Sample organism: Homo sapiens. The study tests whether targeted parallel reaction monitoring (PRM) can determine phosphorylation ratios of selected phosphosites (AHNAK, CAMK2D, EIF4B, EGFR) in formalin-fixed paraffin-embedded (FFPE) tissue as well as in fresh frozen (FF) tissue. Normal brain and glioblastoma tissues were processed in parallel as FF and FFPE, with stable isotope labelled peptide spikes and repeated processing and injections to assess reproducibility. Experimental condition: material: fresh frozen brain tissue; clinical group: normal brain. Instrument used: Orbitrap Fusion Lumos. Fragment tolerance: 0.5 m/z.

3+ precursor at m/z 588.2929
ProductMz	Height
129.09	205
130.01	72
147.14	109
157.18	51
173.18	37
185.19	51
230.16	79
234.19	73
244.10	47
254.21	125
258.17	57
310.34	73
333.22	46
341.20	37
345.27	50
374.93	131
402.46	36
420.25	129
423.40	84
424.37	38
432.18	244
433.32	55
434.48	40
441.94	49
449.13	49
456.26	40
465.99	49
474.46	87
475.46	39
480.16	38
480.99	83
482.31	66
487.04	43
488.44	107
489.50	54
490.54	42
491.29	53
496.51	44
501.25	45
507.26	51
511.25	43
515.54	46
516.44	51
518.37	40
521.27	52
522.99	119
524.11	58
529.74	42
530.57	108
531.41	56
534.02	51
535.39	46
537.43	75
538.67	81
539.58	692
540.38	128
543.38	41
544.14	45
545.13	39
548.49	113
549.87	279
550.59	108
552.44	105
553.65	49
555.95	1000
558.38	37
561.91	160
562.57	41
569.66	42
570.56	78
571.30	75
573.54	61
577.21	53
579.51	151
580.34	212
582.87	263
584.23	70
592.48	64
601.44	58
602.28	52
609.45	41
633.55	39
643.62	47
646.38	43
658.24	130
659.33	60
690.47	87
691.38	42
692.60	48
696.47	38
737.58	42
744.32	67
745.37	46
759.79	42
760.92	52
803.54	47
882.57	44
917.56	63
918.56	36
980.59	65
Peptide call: RKNT(ph)HENIQLSQSK
Assignment confidence: very strong, 99%
PTMs: phosphorylation on T4; Calculated monoisotopic mass: 1761.8523 Da; Precursor error: +2.6 ppm; Intensity explained: 39%; Cleavages seen: 7 of 13; Precursor neutral mass: 1761.857 Da; Order taken from the database: R1-T4, H5-E6, Q9-L10, S11-Q12
Annotated peaks:
m/z 129.09: a1 or y1-H2O
m/z 147.14: y1
m/z 234.19: y2
m/z 374.93: b6-H3PO4++
m/z 432.18: y4-NH3 or b7-H3PO4++
m/z 480.99: b7++
m/z 482.31: b4-H3PO4
m/z 488.44: b8-H3PO4++
m/z 539.58: b13+++
m/z 552.44: b9-H3PO4++
m/z 555.95: parent-H3PO4+++
m/z 580.34: b4
m/z 658.24: b10++
m/z 690.47: y6
m/z 691.38: y6 isotope
m/z 803.54: y7
m/z 917.56: y8
m/z 918.56: y8 isotope